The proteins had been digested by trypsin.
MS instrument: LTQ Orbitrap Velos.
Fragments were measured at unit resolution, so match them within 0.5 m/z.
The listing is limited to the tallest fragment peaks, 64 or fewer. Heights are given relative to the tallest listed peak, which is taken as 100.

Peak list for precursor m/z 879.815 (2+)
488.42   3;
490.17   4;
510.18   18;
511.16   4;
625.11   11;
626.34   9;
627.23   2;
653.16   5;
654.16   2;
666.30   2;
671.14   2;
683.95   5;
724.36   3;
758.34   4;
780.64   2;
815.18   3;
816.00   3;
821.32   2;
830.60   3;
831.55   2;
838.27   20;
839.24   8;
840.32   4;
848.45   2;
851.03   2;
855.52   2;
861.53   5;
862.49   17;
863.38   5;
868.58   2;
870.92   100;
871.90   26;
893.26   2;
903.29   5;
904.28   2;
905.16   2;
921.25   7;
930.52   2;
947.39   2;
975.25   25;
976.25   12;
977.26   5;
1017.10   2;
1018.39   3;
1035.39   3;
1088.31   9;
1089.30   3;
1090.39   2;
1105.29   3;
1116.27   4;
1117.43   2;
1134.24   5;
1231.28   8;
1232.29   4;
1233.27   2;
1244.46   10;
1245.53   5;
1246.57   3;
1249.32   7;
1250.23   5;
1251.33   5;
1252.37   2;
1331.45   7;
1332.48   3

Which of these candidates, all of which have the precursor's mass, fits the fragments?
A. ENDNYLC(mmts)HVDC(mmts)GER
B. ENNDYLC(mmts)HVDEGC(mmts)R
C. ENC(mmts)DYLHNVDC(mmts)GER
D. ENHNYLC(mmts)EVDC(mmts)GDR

C.

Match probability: 90%
Identified fragments:
- prec-H2O^2+, 870.92
- y8, 975.25
- y7, 838.27
- y4, 510.18
- y8 13C, 976.25
- y5, 625.11
- y9, 1088.31
- b10-H2O, 1231.28
- y7 13C, 839.24
- b7, 921.25
- b10, 1249.32
- b9, 1134.24
- b5-H2O, 653.16
- b10 13C, 1250.23
- b7-H2O, 903.29
- y4 13C, 511.16
- b9-H2O, 1116.27
- y9 13C, 1089.30
- b8, 1035.39
- y13^2+, 815.18